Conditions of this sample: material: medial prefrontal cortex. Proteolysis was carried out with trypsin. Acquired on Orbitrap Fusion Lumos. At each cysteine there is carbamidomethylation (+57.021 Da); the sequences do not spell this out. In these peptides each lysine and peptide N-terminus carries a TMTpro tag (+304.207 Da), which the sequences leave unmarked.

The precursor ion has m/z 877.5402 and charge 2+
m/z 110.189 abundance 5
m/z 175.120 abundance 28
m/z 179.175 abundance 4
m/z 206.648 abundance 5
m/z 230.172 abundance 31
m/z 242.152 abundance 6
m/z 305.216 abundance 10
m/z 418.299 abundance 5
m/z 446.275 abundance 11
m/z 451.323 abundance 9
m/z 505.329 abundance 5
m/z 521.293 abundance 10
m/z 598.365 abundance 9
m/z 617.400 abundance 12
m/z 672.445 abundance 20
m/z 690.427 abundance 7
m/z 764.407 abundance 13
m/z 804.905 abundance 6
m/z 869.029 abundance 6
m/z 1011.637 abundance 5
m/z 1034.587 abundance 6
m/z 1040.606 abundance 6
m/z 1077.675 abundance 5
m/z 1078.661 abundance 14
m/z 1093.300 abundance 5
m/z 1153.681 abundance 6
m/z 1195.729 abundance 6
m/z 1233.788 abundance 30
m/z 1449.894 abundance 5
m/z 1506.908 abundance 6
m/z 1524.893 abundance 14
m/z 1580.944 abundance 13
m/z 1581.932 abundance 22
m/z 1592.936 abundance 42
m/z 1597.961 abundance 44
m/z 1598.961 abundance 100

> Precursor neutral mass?
Computed: 1753.066 Da. Method: (m/z − 1.00728) × 2.

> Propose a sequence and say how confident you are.
TDKELIATVR (99%)

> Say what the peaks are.
175.120 -> y1; 446.275 -> y4; 672.445 -> y6; 1233.788 -> y8; 617.400 -> y8 2+; 521.293 -> b2; 1195.729 -> b5; 598.365 -> b5 2+; 690.427 -> b7 2+; 869.029 -> precursor-NH3 2+; 305.216 -> whole tag

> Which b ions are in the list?
b2, b5 and b7.

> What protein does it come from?
Flotillin-2 (Flot2, Q60634), residues 278 to 287.